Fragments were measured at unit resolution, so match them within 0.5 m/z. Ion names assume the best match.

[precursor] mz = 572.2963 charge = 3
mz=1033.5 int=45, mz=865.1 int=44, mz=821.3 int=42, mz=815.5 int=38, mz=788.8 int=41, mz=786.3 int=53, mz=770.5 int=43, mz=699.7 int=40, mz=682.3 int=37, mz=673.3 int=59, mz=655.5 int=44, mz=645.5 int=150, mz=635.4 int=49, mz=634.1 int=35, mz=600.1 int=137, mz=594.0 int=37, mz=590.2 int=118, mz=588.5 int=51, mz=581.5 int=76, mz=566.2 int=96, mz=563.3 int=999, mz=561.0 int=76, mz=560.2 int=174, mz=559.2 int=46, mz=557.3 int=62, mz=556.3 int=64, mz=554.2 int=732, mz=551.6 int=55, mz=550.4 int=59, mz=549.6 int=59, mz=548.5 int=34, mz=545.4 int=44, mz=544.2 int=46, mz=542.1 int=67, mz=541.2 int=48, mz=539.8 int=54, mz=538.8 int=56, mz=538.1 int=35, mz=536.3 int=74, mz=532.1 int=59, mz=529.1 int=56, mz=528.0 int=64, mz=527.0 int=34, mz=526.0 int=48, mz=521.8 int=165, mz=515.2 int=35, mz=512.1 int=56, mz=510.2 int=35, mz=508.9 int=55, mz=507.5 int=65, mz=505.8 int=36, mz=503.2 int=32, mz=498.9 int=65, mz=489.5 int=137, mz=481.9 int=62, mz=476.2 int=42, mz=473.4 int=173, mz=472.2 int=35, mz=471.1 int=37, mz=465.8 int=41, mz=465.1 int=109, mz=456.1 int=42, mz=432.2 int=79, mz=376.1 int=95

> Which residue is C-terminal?
Arginine, symbol R.

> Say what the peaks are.
560.2  y4
673.3  y5
786.3  y6
1033.5  y8
682.3  b4
521.8  b7^2
541.2  a3
465.1  b6^2 or y7-H2O^2
566.2  p-H2O^3

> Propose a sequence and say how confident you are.
[TMT6plex]-SDHISC[Carbamidomethyl]IIQQER (confident, 99%)

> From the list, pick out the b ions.
b4 and b7.

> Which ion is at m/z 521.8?
The peak at m/z 521.8 is assigned to b7^2, which represents the first 7 residues (SDHISCI), charge 2+.

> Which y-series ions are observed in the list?
y4, y5, y6 and y8.

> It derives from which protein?
Folic acid synthesis protein FOL1 (FOL1, P53848), residues 127 to 138.